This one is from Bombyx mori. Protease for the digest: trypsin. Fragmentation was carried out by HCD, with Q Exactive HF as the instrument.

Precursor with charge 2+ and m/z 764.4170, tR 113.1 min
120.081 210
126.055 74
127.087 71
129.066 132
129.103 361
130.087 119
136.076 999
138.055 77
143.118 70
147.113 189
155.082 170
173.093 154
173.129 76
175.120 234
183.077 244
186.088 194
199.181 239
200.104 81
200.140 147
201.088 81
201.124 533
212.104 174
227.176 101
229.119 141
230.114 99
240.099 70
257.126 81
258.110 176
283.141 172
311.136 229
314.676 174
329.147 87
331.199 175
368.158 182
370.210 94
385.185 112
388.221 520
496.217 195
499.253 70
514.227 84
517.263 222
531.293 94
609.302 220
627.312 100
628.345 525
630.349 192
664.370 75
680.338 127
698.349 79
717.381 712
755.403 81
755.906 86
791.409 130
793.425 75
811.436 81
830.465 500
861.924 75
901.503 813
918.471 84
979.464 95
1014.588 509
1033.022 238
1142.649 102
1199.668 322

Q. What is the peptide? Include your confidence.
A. EAGAGQLAISLEGPSK (99%)

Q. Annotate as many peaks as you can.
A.
147.113  y1
331.199  y3
388.221  y4
517.263  y5
630.349  y6
717.381  y7
830.465  y8
901.503  y9
1014.588  y10
1142.649  y11
1199.668  y12
664.370  y14++
201.088  b2
258.110  b3
329.147  b4
514.227  b6
627.312  b7
698.349  b8
811.436  b9
129.103  y1-H2O
130.087  y1-NH3
370.210  y4-H2O
499.253  y5-H2O
183.077  b2-H2O
240.099  b3-H2O
311.136  b4-H2O
368.158  b5-H2O
496.217  b6-H2O
609.302  b7-H2O
680.338  b8-H2O
793.425  b9-H2O
173.093  a2
230.114  a3
755.403  parent-H2O++
127.087  int GP-CO
129.066  int AG
155.082  int GP
173.129  int IS-CO
186.088  int GQ
200.104  int AGA
201.124  int IS
257.126  int AGQ
755.906  parent-H2O++ 13C

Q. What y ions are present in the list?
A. y1, y3, y4, y5, y6, y7, y8, y9, y10, y11, y12 and y14.